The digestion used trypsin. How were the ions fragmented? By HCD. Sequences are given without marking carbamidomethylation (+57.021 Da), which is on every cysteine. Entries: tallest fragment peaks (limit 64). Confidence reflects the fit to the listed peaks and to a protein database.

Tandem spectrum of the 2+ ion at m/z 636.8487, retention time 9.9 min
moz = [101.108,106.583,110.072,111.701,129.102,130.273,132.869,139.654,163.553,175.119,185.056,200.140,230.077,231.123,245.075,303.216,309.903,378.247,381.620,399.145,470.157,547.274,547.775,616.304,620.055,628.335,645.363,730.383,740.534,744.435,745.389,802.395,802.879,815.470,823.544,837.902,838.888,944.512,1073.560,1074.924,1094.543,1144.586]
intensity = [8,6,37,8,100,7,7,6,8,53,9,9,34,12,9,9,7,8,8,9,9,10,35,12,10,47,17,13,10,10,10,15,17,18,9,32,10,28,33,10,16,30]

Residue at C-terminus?
The residue is arginine (R).

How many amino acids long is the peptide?
11 residues in total.

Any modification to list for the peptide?
The answer is no.

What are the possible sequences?
KAEEAVNEVKR - 99%

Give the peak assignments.
175.119: y1 | 628.335: b6 | 1073.560: y9 | 1144.586: y10 | 944.512: y8 | 815.470: y7 | 645.363: y5 | 744.435: y6 | 200.140: b2 | 303.216: y2 | 101.108: a1

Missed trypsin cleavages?
No cut occurred after K1 and K10, so the count is 2.